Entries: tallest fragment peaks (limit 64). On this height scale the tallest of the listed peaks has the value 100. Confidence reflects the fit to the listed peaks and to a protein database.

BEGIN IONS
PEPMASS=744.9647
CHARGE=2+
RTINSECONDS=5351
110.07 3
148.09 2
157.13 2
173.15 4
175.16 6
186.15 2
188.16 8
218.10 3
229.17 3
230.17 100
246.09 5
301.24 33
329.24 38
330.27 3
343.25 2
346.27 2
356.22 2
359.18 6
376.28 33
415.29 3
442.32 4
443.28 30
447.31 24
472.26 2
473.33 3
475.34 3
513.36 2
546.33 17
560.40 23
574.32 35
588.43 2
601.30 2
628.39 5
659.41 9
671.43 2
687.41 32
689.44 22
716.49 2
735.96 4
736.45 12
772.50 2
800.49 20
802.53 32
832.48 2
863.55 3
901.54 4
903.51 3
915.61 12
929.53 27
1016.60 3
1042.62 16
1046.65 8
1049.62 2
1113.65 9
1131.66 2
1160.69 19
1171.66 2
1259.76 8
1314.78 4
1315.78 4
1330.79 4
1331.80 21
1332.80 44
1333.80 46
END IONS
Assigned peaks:
- y1, 376.28
- y2, 447.31
- y3, 560.40
- y4, 689.44
- y5, 802.53
- y6, 915.61
- y7, 1046.65
- y8, 1160.69
- b1, 329.24
- b2, 443.28
- b3, 574.32
- b4, 687.41
- b5, 800.49
- b6, 929.53
- b7, 1042.62
- b8, 1113.65
- y4-18, 671.43
- a1, 301.24
- a2, 415.29
- a3, 546.33
- a4, 659.41
- a5, 772.50
- a6, 901.54
- precursor-18^2, 735.96
- precursor-17^2, 736.45
- int NM-28, 218.10
- int NM, 246.09
- int ILE, 356.22
- int NMI, 359.18
- int NMIL, 472.26
- cleaved tag, 230.17
What it could be:
* (tmt)-VNMILELAK(tmt) (99%)
Modifications: a TMT 6/10/11-plex tag on the N-terminus and a TMT 6/10/11-plex tag on K9
Molecular formula: C62[13C]8H123N13[15N]2O17S
Precursor mass error: -0.2 ppm
Measured neutral mass: 1487.915 Da
Residues whose order the peaks leave open: none

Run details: Sample from Synechococcus elongatus PCC 7942 = FACHB-805. Experimental condition: strain: PCC 7942; time: dusk; extract: soluble supernatant fraction. Proteins were subjected to digestion with trypsin. MS/MS on Orbitrap Fusion Lumos, fragmentation by HCD.